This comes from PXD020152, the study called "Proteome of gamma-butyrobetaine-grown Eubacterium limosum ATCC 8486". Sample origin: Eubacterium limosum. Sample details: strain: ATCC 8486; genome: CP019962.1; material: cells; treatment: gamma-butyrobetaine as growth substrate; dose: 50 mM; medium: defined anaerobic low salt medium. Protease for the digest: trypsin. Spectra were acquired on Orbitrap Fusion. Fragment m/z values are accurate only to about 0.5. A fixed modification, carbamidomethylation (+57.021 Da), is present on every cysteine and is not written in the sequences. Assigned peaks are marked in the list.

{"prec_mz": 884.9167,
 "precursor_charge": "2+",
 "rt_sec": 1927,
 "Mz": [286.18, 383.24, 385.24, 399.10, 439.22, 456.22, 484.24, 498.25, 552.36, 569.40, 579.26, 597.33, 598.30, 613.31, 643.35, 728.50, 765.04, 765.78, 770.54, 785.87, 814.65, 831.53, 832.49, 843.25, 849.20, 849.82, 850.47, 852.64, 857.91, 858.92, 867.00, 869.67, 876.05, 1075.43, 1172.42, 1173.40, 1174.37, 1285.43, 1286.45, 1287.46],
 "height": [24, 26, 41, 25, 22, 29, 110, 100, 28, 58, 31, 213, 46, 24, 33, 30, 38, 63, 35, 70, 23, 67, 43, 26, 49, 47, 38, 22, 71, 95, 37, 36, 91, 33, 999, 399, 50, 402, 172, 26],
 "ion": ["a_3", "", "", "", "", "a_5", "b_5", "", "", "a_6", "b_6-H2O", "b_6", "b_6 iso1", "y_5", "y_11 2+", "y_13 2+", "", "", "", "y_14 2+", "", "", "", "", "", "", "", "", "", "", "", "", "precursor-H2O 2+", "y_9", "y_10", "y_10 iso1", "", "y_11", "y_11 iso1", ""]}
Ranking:
1. VVDGILPSEDMYMSGR (75%)
2. VIDGVLPSEDMYMSGR (15%)
Precursor neutral mass: 1767.819 Da